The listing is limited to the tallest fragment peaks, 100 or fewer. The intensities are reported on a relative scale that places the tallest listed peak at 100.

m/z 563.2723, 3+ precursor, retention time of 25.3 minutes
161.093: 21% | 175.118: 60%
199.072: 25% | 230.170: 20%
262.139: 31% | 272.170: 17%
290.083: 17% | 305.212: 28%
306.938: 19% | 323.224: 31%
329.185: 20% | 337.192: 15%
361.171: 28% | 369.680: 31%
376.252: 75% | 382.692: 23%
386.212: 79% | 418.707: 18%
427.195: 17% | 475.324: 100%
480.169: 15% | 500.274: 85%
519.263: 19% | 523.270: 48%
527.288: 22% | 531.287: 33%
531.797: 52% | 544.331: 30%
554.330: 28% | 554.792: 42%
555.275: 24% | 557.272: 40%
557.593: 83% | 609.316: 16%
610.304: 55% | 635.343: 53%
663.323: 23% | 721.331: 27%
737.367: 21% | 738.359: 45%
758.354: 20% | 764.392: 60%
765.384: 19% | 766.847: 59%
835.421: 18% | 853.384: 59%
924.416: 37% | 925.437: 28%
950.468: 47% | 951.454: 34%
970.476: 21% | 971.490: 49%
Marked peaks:
m/z 175.118: y1
m/z 262.139: y5++
m/z 272.170: y2
m/z 305.212: intact tag
m/z 329.185: y3
m/z 361.171: y7-NH3++
m/z 369.680: y7++
m/z 376.252: b1
m/z 386.212: y4
m/z 427.195: y8++
m/z 475.324: b2
m/z 523.270: y5
m/z 557.272: parent-H2O+++
m/z 557.593: parent-NH3+++
m/z 610.304: y6
m/z 635.343: b3
m/z 721.331: y7-NH3
m/z 738.359: y7
m/z 764.392: b4
m/z 835.421: b5
m/z 853.384: y8
m/z 924.416: y9
m/z 950.468: b6
First choice: [TMTpro]-AVC[Carbamidomethyl]EADQSHGGPR
Confidence in the match: high
Mods: a TMTpro tag on the N-terminus and carbamidomethylation on C3 | Elemental formula: C62[13C]7H111N21[15N]2O24S | Theoretical neutral mass: 1686.8069 Da | Intensity explained: 56% | Cleavages seen: 12 of 12 | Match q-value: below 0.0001 | Observed mass: 1686.795 Da

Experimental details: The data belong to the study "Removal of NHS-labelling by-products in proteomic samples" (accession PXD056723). Species in the dataset: Homo sapiens and Bos taurus. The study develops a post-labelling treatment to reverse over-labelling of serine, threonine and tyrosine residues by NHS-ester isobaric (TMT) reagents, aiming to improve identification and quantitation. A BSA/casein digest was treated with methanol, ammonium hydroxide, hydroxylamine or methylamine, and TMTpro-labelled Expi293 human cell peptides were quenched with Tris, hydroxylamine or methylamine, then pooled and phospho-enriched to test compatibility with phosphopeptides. Experimental condition: strain: Expi293; material: cell line tryptic peptides; treatment: Tris quench. The protease here was trypsin. MS/MS on Orbitrap Ascend, fragmentation by HCD.